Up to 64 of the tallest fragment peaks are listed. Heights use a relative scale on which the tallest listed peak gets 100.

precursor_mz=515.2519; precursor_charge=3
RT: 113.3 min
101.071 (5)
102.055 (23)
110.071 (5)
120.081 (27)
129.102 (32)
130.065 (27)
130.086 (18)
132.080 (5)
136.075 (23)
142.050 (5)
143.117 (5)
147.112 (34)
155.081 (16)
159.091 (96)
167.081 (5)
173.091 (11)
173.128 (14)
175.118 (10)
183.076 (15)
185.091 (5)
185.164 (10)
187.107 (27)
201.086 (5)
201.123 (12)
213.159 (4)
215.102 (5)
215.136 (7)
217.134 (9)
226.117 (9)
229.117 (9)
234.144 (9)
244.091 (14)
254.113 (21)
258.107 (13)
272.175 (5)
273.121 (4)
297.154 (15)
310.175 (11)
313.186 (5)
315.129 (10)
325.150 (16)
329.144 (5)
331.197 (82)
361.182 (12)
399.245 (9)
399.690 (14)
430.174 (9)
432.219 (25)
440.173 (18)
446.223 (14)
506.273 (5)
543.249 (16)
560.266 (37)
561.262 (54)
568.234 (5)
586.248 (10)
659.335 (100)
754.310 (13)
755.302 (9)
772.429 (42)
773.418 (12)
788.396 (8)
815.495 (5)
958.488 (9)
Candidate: EAAADQWLVNDPSK
Confidence: high, 99%
Other possibilities: -
PTMs: none
Elemental formula: C67H102N18O24
Calculated monoisotopic mass: 1542.7314 Da
Explained intensity: 60%
Source protein: Mucin-2 (MUC2, Q02817)
Taxon: Homo sapiens
Neutral mass: 1542.734 Da
Order taken from the database: E1-A2, A3-Q6, W7-L8
Assigned peaks: {"Q immonium": 101.071, "a1": 102.055, "y1-H2O": 129.102, "y1-NH3": 130.086, "y1": 147.112, "W immonium": 159.091, "PS-H2O internal": 167.081, "a2": 173.091, "b2-H2O": 183.076, "PS internal": 185.091, "LV-CO internal": 185.164, "b2": 201.086, "LV internal": 213.159, "y4-NH3^2": 215.102, "y2": 234.144, "DQ internal": 244.091, "b3-H2O": 254.113, "AAD internal": 258.107, "y3-H2O": 313.186, "ADQ internal": 315.129, "b4-H2O": 325.150, "VND internal": 329.144, "y3": 331.197, "DQW internal": 430.174, "b5-H2O": 440.173, "y4": 446.223, "y5": 560.266, "b6-H2O": 568.234, "b6": 586.248, "y6": 659.335, "b7-H2O": 754.310, "b7-NH3": 755.302, "y8": 958.488}

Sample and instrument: The sample comes from Homo sapiens. Sample conditions: material: colorectal tissue, microdissected cells (FFPE); clinical group: normal mucosa. The fragmentation method was HCD.